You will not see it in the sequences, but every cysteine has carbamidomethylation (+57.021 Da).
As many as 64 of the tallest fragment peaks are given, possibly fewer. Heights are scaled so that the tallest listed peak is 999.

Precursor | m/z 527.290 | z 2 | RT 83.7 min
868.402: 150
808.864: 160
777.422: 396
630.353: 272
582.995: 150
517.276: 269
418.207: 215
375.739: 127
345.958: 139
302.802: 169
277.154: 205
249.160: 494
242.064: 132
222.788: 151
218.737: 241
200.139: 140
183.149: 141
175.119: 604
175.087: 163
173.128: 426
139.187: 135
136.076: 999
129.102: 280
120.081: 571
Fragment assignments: immonium Y at 136.076 | y(1) at 175.119 | immonium F at 120.081 | a(2) at 249.160 | y(7) at 777.422 | y(6) at 630.353 | y(5) at 517.276 | y(4) at 418.207 | b(2) at 277.154
Proposed sequence: LYFIVGADR, probability 0.99
PTMs: none; Elemental formula: C50H76N12O13; Monoisotopic mass: 1052.5655 Da; Backbone bonds with an ion: 5 of 8; From protein: Probable aminohydrolase (PMI3674, B4EXM4); Protein positions: 381-389; Order not shown by the fragments: L1-Y2, G6-D8

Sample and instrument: Species listed for the study: Candida albicans and Proteus mirabilis HI4320. Pellets were bead-beaten in SDS lysis buffer; supernatants were concentrated on C4 SPE. Proteins were reduced, alkylated, acetone-precipitated and digested with trypsin/LysC. Nano-LC on a 50 cm C18 column, positive ESI, Q Exactive HF data-dependent Top15 HCD, label-free. Sample conditions: strain: HI4320; medium: KBM cell culture medium; treatment: none (unconditioned medium); time: 5 h. Protein digestion was performed with trypsin. Which instrument? Q Exactive HF.